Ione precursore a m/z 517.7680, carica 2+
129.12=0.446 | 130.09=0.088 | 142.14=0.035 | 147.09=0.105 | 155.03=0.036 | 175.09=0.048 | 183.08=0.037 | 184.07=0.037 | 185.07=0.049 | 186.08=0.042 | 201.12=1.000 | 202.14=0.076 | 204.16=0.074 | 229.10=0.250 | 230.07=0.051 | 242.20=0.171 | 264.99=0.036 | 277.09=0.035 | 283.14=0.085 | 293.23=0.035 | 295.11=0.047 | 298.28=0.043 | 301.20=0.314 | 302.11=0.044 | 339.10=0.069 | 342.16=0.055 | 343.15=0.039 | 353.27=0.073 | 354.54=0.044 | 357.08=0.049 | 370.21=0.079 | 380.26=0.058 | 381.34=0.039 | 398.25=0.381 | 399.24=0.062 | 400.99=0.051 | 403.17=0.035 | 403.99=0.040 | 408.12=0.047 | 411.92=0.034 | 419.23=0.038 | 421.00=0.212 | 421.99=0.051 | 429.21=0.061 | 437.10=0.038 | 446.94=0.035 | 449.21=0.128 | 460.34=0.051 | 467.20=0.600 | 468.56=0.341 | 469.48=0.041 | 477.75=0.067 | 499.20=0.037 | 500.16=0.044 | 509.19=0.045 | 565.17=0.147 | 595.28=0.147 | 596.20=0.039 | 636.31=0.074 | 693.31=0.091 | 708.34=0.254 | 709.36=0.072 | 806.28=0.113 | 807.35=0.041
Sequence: DILKPS[+79.9663]PGK
Confidence in the match: 99%
Mods: phosphorylation on S6; Precursor error: +0.5 ppm; Explained intensity: 61%; Cleavages seen: 6 of 8; Observed mass: 1033.521 Da; Order not fixed by the main ion series: D1-I2, P5-S6
Fragment ions: 129.12 y1-H2O | 147.09 y1 | 201.12 a2 | 204.16 y2 | 229.10 b2 | 283.14 y3-H2O or y5++ | 301.20 y3 | 342.16 b3 | 370.21 y4-H3PO4 | 467.20 y5-H3PO4 | 468.56 precursor-H3PO4++ | 565.17 y5 | 595.28 y6-H3PO4 | 596.20 y6-H3PO4 M+1 | 636.31 b6-H3PO4 | 693.31 y6 | 708.34 y7-H3PO4 | 709.36 y7-H3PO4 M+1 | 806.28 y7 | 807.35 y7 M+1

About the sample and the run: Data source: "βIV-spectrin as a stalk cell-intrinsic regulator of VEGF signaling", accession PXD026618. Origin (species): Mus musculus. Conditions of this sample: material: endothelial cells; extract: phosphopeptide enrichment, Fe-NTA. Recorded on Orbitrap Fusion Lumos. Low-resolution MS/MS; allow 0.5 m/z on fragment masses.